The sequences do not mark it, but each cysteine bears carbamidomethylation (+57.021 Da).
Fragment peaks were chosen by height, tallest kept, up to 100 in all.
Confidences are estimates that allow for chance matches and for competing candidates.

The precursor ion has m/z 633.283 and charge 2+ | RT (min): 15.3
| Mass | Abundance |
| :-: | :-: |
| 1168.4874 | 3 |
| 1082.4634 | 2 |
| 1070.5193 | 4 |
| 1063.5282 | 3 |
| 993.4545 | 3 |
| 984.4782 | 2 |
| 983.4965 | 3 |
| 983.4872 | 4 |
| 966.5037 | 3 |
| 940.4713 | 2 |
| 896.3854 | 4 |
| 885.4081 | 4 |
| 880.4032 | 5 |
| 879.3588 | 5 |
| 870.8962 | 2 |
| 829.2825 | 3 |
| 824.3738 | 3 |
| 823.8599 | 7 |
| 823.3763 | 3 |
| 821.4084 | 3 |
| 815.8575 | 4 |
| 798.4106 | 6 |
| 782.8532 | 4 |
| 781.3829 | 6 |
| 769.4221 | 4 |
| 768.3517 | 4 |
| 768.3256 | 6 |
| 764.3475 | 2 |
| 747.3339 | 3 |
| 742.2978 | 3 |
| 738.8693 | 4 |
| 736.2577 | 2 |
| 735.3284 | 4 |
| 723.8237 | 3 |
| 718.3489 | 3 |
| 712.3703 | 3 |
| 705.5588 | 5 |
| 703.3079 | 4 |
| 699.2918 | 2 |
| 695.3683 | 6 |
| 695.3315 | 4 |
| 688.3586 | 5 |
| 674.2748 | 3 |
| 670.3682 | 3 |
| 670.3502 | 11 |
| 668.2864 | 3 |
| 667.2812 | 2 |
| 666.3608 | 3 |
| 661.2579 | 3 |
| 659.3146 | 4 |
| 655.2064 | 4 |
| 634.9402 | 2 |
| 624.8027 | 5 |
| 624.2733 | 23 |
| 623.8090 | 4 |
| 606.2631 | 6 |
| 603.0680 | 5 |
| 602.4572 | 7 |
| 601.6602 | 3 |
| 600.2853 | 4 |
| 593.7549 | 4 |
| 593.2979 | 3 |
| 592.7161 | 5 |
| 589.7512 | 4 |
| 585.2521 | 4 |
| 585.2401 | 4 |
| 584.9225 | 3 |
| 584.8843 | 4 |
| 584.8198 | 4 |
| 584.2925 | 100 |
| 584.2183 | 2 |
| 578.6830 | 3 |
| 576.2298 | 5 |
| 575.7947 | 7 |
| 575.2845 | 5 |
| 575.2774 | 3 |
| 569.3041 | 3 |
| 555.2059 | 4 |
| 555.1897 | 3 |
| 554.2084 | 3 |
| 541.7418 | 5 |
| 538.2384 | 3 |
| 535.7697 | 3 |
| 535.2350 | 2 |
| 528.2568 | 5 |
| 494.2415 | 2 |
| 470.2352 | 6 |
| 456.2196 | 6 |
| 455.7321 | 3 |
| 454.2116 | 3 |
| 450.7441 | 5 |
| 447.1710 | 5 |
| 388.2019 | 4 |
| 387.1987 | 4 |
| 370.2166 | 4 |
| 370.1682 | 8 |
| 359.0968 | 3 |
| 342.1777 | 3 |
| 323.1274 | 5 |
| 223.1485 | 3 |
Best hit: PSGQQTLS[Phospho]PDR
Assignment confidence: 99%
Molecular formula: C48H81N16O22P | Explained intensity: 43% | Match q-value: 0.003 | Source protein: Zinc finger protein 40 (HIVEP1, P15822) | Protein positions: 2675-2685 | Precursor neutral mass: 1264.551 Da
Marked peaks: 584.2925: precursor-H3PO4^2+, 624.2733: precursor-H2O^2+, 670.3502: y6-H3PO4, 370.1682: b4, 768.3256: y6, 456.2196: y4-H3PO4, 798.4106: y7-H3PO4, 781.3829: b8-H3PO4, 576.2298: y10-NH3^2+, 879.3588: b8, 1070.5193: y10-H3PO4, 695.3315: b7-NH3, 387.1987: y3, 983.4872: y9-H3PO4, 896.3854: y7, 535.7697: y10-H3PO4^2+, 712.3703: b7, 342.1777: a4, 993.4545: b10-H3PO4, 1168.4874: y10, 569.3041: y5-H3PO4, 667.2812: y5

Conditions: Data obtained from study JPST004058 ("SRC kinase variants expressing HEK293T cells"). Sample organism: Homo sapiens. The sample: strain: HEK293T; material: cell lysate; extract: TiO2 phosphopeptide enrichment. The proteins underwent trypsin digestion.